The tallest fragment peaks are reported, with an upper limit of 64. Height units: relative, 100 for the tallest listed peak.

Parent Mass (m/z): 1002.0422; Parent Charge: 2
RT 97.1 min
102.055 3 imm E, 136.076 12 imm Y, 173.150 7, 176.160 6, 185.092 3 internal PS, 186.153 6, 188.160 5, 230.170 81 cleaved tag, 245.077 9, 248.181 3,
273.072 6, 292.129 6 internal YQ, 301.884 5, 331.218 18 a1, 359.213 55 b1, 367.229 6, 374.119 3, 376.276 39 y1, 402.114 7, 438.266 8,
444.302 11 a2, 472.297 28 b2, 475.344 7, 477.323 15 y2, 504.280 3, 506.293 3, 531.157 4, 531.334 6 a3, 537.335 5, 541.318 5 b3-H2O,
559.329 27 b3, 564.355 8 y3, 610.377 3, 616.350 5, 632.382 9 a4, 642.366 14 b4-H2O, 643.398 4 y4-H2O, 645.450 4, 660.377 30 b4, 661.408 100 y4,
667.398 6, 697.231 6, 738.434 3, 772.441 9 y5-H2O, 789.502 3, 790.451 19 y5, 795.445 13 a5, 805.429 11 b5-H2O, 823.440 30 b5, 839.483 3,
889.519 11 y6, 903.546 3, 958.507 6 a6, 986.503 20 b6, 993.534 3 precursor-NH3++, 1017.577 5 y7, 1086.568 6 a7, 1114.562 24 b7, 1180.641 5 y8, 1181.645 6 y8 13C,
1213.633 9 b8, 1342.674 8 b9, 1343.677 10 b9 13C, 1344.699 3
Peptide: [+229.1629]-ELSTYYQVEPSTK[+229.1629] (99%)
Formula: C85[13C]8H145N17[15N]2O29
Calculated mass: 2002.0665 Da
Error: +1.7 ppm
Share of listed intensity explained: 84%
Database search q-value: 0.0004
Protein match: Ryanodine receptor 2 (Ryr2, E9Q401)
Protein positions: 1527-1539

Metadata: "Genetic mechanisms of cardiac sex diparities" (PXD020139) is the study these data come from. The sample derives from Mus musculus. Conditions of this sample: material: heart; mixed conditions: sexes and strains or genotypes in one TMT set; fraction: 3. Proteolysis was carried out with trypsin. Note that the data were acquired on Q Exactive HF with HCD fragmentation.